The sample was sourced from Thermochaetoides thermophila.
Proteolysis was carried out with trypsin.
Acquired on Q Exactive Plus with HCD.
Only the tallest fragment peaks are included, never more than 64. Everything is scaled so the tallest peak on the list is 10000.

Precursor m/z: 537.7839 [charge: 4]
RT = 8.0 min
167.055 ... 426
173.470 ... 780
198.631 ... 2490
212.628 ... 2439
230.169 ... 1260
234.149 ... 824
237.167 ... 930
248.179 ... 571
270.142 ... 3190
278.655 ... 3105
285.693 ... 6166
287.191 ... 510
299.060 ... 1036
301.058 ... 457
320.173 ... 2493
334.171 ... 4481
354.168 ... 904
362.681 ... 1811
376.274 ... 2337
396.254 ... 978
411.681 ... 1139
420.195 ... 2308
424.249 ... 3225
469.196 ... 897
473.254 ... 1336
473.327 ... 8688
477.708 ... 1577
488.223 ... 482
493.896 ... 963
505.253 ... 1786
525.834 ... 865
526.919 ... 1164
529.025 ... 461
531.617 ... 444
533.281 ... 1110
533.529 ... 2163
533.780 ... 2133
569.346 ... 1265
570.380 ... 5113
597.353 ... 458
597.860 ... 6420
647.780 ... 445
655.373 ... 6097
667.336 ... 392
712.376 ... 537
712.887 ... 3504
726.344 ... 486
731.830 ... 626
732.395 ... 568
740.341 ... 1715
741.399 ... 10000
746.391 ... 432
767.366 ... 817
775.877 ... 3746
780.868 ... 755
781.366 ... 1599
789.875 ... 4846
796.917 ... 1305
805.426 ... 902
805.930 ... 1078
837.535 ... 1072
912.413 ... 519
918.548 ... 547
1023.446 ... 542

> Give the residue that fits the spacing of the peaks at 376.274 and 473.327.
The gap amounts to 97.053; the matching residue is proline (P) at residue mass 97.053.

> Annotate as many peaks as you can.
212.63 b2^2 | 230.17 tag ion | 237.17 y2^2 | 270.14 b3^2 | 285.69 y3^2 | 287.19 b1 | 334.17 b4^2 | 354.17 b5-NH3^2 | 362.68 b5^2 | 376.27 y1 | 396.25 a2 | 411.68 b6-NH3^2 | 420.20 b6^2 | 424.25 b2 | 469.20 b7-NH3^2 | 473.33 y2 | 477.71 b7^2 | 493.90 b13^3 | 525.83 y8^2 | 526.92 b14^3 | 533.28 precursor-H2O^4 | 533.53 precursor-NH3^4 | 533.78 precursor-NH3^4+i | 569.35 y9^2 | 570.38 y3 | 597.86 y10^2 | 647.78 b11-NH3^2 | 655.37 y11^2 | 667.34 b4 | 712.89 y12^2 | 731.83 b13-NH3^2 | 732.40 y13-H2O^2 | 740.34 b13^2 | 741.40 y13^2 | 780.87 b14-H2O^2 | 781.37 b14-NH3^2 | 789.88 b14^2 | 796.92 y14-NH3^2 | 805.43 y14^2 | 805.93 y14^2+i | 837.54 y6

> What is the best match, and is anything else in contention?
(tmt)-GHDQGDDGSGRPAVPPK(tmt)
Estimated probability: 0.99

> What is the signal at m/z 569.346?
The ion at m/z 569.346 is y9^2, corresponding to the last 9 residues (SGRPAVPPK), charge 2+.

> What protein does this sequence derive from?
Protein kinase C-like (CTHT_0037100, G0S7P8, Chaetomium thermophilum), residues 85 to 101.

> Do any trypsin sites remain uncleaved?
Zero.

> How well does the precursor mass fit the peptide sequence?
Theoretical m/z = 537.7854, thus error = -2.8 ppm.